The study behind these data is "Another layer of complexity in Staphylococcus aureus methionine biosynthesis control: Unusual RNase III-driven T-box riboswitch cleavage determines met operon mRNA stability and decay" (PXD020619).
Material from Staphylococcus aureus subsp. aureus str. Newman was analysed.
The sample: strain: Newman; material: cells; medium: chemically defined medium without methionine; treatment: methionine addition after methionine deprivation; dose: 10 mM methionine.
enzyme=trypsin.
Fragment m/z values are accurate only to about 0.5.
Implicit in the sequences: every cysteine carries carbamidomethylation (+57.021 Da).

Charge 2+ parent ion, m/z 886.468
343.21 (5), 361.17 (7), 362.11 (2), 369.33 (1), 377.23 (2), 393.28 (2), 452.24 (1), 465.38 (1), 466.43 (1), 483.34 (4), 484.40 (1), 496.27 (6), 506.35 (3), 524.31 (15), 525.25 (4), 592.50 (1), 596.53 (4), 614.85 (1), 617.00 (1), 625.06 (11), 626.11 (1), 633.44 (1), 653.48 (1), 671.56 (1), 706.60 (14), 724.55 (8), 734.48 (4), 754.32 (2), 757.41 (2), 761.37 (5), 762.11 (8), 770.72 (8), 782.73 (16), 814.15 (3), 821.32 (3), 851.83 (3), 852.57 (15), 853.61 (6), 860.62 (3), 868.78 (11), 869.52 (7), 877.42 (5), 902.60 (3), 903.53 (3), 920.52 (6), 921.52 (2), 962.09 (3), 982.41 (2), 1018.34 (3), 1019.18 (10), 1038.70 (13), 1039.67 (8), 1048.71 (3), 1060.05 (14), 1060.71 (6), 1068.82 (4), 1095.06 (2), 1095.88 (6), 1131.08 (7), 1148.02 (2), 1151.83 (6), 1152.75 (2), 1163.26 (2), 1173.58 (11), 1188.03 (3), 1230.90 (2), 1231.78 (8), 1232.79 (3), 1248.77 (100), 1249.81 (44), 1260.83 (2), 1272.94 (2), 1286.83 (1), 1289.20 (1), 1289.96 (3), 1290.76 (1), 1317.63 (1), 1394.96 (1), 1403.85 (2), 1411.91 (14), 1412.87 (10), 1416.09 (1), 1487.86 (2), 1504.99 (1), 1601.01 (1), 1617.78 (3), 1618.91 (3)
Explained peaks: y3 +TLK[Label:13C(6)15N(2)] at 369.33 | y4 +N at 483.34 | y5 +L at 596.53 | y6 +Q at 724.55 | y7 +Q at 852.57 | y8 +W at 1038.70 | y9 +L at 1151.83 | y10 +P at 1248.77 | y10 2+ at 625.06 | y11 +Y at 1411.91 | b3 +MTQ at 361.17 | b4 +Y at 524.31 | b6 +PL at 734.48 | b7 +W at 920.52 | b8 +Q at 1048.71 | b11 +QLN at 1403.85 | b13 +TL at 1617.78 | y10-NH3 at 1231.78 | b3-H2O at 343.21 | b4-H2O at 506.35 | b7-H2O at 902.60 | b7-NH3 at 903.53 | a4 at 496.27 | y11 2+ or y6-H2O at 706.60 | b3 M+1 at 362.11 | y4 M+1 at 484.40 | b4 M+1 at 525.25 | y7 M+1 at 853.61 | b7 M+1 at 921.52 | y8 M+1 at 1039.67 | y9 M+1 at 1152.75 | y10-NH3 M+1 at 1232.79 | y10 M+1 at 1249.81 | y11 M+1 at 1412.87 | b13 M+1 at 1618.91
Sequence: MTQYPLWQQLNTLK[Label:13C(6)15N(2)] [0.99]
Modified residues: a heavy SILAC label on K14
Elemental formula: C75[13C]6H126N18[15N]2O22S
Protein match: Uncharacterized protein (NWMN_0347, A0A0H3K6W6)
Position in protein: 1-14
Measured neutral mass: 1770.921 Da
Order not shown by the fragments: M1-Q3, T12-L13